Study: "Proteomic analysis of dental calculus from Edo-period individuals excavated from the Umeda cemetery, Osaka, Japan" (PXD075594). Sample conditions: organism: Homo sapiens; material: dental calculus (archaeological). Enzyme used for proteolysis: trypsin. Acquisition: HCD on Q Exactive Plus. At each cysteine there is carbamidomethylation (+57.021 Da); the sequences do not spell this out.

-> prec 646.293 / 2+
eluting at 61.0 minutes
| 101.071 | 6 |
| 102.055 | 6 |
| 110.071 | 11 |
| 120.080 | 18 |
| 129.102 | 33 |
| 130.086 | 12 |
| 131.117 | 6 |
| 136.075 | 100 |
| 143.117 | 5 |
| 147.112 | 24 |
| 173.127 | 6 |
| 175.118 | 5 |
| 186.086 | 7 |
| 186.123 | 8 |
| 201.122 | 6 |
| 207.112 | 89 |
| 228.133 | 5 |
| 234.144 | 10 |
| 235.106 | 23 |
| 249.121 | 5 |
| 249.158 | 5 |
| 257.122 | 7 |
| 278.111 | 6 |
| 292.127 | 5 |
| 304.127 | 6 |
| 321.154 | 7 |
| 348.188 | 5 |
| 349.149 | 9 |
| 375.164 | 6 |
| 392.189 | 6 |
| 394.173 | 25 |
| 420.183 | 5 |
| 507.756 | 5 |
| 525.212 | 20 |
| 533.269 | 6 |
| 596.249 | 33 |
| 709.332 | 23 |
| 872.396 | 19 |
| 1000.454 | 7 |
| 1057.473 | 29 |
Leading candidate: AYGGAYLAMCSK
Match probability: 99%
Modifications: only the fixed ones; Chemical formula: C56H86N14O17S2; Theoretical neutral mass: 1290.5737 Da; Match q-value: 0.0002; Measured neutral mass: 1290.571 Da; Order not fixed by the main ion series: A1-Y2
Peak annotations:
imm(Y) 136.075
a2 207.112
y5 596.249
y1-H2O 129.102
y10 1057.473
y3 394.173
y1 147.112
y6 709.332
b2 235.106
y4 525.212
y7 872.396
y1-NH3 130.086
y2 234.144
b4 349.149
a4 321.154
y9 1000.454
int GGA 186.086
int YGG 278.111
a5 392.189
int AYL 348.188
b5 420.183
b3 292.127